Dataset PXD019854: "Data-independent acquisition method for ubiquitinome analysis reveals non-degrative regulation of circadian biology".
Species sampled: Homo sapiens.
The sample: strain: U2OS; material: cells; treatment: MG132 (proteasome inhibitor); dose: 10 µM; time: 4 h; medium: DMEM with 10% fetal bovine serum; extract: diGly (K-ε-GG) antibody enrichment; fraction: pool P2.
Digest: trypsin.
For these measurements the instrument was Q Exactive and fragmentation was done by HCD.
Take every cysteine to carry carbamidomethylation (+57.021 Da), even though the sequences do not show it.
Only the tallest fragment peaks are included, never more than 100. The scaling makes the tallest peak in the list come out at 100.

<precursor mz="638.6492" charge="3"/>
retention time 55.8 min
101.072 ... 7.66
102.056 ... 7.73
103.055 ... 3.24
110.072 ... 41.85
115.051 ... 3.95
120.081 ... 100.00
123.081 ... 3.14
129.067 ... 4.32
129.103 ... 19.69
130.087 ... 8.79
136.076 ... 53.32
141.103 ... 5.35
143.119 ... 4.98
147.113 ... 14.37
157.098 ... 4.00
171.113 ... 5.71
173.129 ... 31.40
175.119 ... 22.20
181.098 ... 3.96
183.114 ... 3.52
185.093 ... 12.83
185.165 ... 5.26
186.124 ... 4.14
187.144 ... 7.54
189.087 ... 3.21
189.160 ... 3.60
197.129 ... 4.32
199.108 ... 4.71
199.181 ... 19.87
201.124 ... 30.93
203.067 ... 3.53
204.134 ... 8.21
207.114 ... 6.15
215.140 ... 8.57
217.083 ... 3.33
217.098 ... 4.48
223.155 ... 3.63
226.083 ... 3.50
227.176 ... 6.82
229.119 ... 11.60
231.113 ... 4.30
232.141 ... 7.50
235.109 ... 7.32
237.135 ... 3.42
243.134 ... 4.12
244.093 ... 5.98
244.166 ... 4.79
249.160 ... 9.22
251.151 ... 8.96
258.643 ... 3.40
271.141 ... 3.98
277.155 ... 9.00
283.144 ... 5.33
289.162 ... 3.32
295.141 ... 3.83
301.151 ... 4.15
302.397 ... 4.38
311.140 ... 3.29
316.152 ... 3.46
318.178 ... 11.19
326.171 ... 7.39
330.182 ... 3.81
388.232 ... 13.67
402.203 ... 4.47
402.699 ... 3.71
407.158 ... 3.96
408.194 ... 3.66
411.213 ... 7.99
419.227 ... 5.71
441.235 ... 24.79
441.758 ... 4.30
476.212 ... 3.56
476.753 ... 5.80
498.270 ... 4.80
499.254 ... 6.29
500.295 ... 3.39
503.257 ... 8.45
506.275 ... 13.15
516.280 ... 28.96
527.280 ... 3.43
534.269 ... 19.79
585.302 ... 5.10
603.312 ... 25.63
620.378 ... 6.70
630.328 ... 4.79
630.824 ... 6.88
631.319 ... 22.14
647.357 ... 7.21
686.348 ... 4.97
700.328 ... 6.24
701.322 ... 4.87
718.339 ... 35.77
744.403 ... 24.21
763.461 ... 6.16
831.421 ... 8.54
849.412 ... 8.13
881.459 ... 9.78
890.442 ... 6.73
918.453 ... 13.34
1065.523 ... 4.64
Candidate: LSK[+114.0429]NEYFSLDSPTNGK
Chance of being right: 99%
PTMs: a diglycine remnant of ubiquitin on K3; Elemental formula: C83H128N22O30; Monoisotopic mass: 1912.9167 Da; Mass error: +4.7 ppm; Matched intensity: 55%; Cleavages seen: 12 of 15; Protein's organism: Homo sapiens; Measured neutral mass: 1912.926 Da; Order not shown by the fragments: L1-S2, K3-E5
Fragment matches:
m/z 102.06: imm. E
m/z 120.08: imm. F
m/z 129.10: y1-H2O
m/z 130.09: y1-NH3
m/z 136.08: imm. Y
m/z 147.11: y1
m/z 157.10: int(SP-CO)
m/z 171.11: int(PT-CO)
m/z 173.13: a2
m/z 181.10: int(PT-H2O)
m/z 183.11: b2-H2O
m/z 185.09: int(SP)
m/z 186.12: y2-H2O
m/z 199.11: int(PT)
m/z 201.12: b2
m/z 203.07: int(DS)
m/z 204.13: y2
m/z 207.11: int(FS-CO)
m/z 217.10: int(FS-H2O)
m/z 226.08: int(NE-H2O)
m/z 229.12: int(LD)
m/z 235.11: int(FS)
m/z 244.09: int(NE)
m/z 258.64: y5++
m/z 283.14: int(YF-CO)
m/z 301.15: y3-NH3
m/z 311.14: int(YF)
m/z 316.15: int(SLD)
m/z 318.18: y3
m/z 402.20: y4-NH3
m/z 407.16: int(NEY)
m/z 419.23: y4
m/z 498.27: y5-H2O
m/z 499.25: y5-NH3
m/z 516.28: y5
m/z 585.30: y6-H2O
m/z 603.31: y6
m/z 686.35: b5
m/z 700.33: y7-H2O
m/z 718.34: y7
m/z 831.42: y8
m/z 849.41: b6
m/z 918.45: y9
m/z 1065.52: y10